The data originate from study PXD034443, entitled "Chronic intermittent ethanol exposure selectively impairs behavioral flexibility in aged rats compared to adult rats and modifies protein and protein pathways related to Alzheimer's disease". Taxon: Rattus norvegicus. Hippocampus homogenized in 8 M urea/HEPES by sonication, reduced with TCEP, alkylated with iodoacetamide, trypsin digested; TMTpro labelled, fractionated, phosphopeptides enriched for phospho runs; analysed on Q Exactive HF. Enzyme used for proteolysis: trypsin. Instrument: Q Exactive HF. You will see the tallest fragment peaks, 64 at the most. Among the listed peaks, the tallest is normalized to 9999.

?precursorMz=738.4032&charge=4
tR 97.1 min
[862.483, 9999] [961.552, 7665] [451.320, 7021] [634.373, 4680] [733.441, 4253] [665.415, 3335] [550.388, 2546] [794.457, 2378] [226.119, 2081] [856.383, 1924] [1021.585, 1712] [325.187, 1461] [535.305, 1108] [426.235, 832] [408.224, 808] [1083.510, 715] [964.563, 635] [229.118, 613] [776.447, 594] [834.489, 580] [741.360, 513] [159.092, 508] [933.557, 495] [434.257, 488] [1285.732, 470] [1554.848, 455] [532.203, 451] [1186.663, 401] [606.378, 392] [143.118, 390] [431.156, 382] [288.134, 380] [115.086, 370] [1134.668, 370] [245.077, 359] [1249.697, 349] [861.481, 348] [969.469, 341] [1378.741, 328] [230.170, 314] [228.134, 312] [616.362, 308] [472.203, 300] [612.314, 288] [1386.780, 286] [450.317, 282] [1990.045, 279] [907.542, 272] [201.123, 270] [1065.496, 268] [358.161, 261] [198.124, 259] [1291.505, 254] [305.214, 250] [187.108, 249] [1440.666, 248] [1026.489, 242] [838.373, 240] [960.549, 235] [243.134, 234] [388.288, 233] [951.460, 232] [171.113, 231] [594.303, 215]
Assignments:
143.118: internal IG-CO
159.092: imm W
171.113: internal IG
198.124: internal PQ-CO
201.123: internal TV
226.119: internal PQ
228.134: internal QV
229.118: internal VE
243.134: internal LE
245.077: internal ED
288.134: internal TW
305.214: whole tag
325.187: internal VPQ
358.161: internal EDI
426.235: internal PQVT
431.156: internal WED
434.257: b_1
451.320: y_1
532.203: internal TWED
535.305: b_2
550.388: y_2
606.378: a_3
612.314: internal PQVTW
616.362: b_3-H2O
634.373: b_3
665.415: y_3
733.441: b_4
741.360: internal PQVTWE
776.447: y_4-H2O
794.457: y_4
834.489: a_5
862.483: b_5
907.542: y_5
933.557: a_6
961.552: b_6
964.563: y_6
1021.585: y_7
1134.668: y_8
1186.663: b_8
1249.697: y_9
1285.732: b_9
1378.741: y_10
1386.780: b_10
1554.848: b_11-H2O
1990.045: y_15
Leading candidate: [TMTpro]-ETVVEVPQVTWEDIGGLEDVK[TMTpro], 0.99
Precursor error: +0.2 ppm; Backbone bonds with an ion: 19 of 20; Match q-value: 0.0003; Source protein: Transitional endoplasmic reticulum ATPase (Vcp, P46462); Species: Rattus norvegicus; Measured neutral mass: 2949.584 Da